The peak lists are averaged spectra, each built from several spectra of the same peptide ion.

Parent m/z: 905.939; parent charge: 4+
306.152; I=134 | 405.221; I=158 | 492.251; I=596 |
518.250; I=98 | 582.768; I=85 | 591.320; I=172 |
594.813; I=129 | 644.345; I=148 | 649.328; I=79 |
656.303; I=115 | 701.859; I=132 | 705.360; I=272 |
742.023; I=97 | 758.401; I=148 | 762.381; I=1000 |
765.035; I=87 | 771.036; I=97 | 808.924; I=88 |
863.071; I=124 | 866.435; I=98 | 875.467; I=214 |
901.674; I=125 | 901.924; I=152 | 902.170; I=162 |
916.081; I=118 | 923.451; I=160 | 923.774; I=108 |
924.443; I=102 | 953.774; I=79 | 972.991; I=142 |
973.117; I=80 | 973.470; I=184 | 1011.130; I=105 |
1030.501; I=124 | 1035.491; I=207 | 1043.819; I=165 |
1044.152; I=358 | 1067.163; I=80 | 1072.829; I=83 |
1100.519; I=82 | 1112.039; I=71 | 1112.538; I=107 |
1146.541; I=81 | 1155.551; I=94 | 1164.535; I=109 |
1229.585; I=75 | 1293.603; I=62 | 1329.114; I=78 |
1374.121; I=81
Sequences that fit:
- EHDKPIQQVLVDLTDGGVDYSFEC(cam)IGNVSVMR 99%
Chemical formula: C156H246N42O53S2
Calculated monoisotopic mass: 3619.7287 Da
Intensity explained: 79%
Residues the ladder does not order: E1-L10, M31-R32
Assigned peaks: y2 at 306.152 | y3 at 405.221 | y4 at 492.251 | y9^2 at 518.250 | y10^2 at 582.768 | y5 at 591.320 | b10^2 at 594.813 | b11^2 at 644.345 | y11^2 at 656.303 | b12^2 at 701.859 | y6 at 705.360 | b13^2 at 758.401 | y7 at 762.381 | b14^2 at 808.924 | b15^2 at 866.435 | y8 at 875.467 | p-17^4 at 901.674 | p-17^4 13C at 901.924 | p-17^4 13C2 at 902.170 | b24^3 at 916.081 | b17^2 at 923.451 | b25^3 at 953.774 | b18^2 at 972.991 | b19^2 at 1030.501 | y9 at 1035.491 | b28^3 at 1043.819 | b28^3 13C at 1044.152 | b29^3 at 1072.829 | b20^2 at 1112.039 | b20^2 13C at 1112.538 | b21^2 at 1155.551 | y10 at 1164.535 | b23^2 at 1293.603

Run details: Derived from Zea mays. Acquired with CID fragmentation.